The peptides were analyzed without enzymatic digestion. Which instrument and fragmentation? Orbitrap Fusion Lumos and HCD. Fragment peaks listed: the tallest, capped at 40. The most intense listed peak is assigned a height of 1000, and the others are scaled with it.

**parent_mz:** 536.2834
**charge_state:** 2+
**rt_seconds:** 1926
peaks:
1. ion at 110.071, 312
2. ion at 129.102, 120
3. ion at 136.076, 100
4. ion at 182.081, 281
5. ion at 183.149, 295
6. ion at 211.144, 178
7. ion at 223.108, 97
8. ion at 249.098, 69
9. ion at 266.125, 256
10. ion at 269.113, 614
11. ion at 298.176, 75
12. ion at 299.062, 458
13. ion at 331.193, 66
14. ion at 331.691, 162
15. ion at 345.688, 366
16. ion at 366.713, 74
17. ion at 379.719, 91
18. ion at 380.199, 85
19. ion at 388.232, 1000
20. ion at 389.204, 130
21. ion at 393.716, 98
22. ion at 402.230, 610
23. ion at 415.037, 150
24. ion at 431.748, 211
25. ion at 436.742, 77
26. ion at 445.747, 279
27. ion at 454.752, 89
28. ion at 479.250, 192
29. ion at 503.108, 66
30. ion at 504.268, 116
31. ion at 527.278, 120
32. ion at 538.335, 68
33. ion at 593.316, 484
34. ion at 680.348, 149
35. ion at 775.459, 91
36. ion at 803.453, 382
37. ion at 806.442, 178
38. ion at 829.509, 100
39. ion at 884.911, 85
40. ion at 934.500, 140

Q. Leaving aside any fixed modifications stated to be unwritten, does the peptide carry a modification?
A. No, none.

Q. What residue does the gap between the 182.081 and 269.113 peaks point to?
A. Difference 87.032, in line with serine (S) (residue mass 87.032).

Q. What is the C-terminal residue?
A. Tyrosine, i.e. Y.

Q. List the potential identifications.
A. HQKQAPISY
Assignment confidence: 99%

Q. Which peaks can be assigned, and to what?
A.
y2 269.113
b7²⁺ 402.230
b5 593.316
b7 803.453
b6²⁺ 345.688
imm H 110.071
int(PI-CO) 183.149
y1 182.081
b8²⁺ 445.747
b2 266.125
y4 479.250
int(PI) 211.144
y7 806.442
y8 934.500
prec-H2O²⁺ 527.278
b4-H2O 504.268
imm Y 136.076
b7-NH3²⁺ 393.716
a7 775.459
b8-H2O²⁺ 436.742
int(PIS) 298.176
b2-NH3 249.098

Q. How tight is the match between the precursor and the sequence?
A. The deviation from the calculated m/z of 536.2827 is +1.3 ppm.

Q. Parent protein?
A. Rho-related GTP-binding protein Rho6 (RND1, Q92730), residues 141 to 149.

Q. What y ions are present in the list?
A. y1, y2, y4, y7 and y8.

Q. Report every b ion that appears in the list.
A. b2, b5, b6, b7 and b8.